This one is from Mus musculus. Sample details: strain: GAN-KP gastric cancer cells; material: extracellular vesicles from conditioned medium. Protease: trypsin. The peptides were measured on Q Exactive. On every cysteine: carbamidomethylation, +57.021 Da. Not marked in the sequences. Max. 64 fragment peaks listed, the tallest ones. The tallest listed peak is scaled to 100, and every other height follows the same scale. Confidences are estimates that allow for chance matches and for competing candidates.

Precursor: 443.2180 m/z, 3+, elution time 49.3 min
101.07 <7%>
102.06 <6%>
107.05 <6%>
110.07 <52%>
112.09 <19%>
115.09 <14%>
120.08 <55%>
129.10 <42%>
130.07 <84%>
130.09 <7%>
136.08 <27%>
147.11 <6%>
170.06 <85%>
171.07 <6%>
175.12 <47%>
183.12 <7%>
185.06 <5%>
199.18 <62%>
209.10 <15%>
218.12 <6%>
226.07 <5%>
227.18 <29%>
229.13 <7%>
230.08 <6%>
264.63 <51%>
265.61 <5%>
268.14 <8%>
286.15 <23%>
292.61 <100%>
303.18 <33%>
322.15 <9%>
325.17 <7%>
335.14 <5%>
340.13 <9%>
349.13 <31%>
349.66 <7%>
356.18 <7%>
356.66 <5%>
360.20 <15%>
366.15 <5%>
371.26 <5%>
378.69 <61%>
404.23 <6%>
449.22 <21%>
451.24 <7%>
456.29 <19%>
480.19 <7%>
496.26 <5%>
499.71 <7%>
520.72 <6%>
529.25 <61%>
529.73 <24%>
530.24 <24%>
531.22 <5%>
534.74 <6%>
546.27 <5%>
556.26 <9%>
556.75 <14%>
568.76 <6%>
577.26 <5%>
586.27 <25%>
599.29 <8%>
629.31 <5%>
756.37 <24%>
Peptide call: RGGREAEDGPAGR - tentative, 40%
Neutral mass: 1326.632 Da
Peak identities:
175.12,y1
303.18,y3
229.13,y5^2
529.25,y10^2
586.27,y12^2
756.37,b7
378.69,b7^2
577.26,b12^2
286.15,y3-NH3
568.76,b12-NH3^2
102.06,immonium E
112.09,immonium R-NH3